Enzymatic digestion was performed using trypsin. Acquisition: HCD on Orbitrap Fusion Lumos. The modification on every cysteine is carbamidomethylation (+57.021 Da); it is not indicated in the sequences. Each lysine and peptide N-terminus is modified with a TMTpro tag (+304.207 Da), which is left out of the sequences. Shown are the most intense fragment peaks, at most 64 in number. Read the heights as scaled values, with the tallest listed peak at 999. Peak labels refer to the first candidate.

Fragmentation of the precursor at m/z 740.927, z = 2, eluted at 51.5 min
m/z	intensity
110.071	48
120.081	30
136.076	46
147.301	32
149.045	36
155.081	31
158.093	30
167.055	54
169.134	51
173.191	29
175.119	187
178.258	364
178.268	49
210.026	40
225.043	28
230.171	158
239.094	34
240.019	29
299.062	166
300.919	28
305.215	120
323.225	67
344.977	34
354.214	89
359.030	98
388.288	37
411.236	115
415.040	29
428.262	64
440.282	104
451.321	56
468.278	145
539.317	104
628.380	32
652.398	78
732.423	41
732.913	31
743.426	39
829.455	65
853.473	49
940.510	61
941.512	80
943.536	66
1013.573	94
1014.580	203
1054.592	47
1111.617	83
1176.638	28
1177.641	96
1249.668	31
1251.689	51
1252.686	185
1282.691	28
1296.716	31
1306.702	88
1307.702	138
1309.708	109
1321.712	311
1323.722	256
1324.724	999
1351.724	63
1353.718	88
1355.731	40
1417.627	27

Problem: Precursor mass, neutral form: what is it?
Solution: From (m/z − 1.00728) × 2 we get 1479.839 Da.

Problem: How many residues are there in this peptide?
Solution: 11 amino acid residues.

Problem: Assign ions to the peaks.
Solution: 175.119 = y(1) +R; 428.262 = y(4) +GPV; 628.380 = y(6) +SI; 829.455 = y(8) +SN; 1013.573 = y(10) +AL; 468.278 = b(1) +Y; 539.317 = b(2) +A; 652.398 = b(3) +L; 853.473 = b(5) +SN; 940.510 = b(6) +S; 158.093 = y(1)-NH3; 354.214 = y(3)-NH3; 411.236 = y(4)-NH3; 440.282 = a(1); 732.423 = prec-NH3++; 136.076 = immonium Y; 305.215 = cleaved tag

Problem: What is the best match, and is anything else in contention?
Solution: YALSNSIGPVR, 99%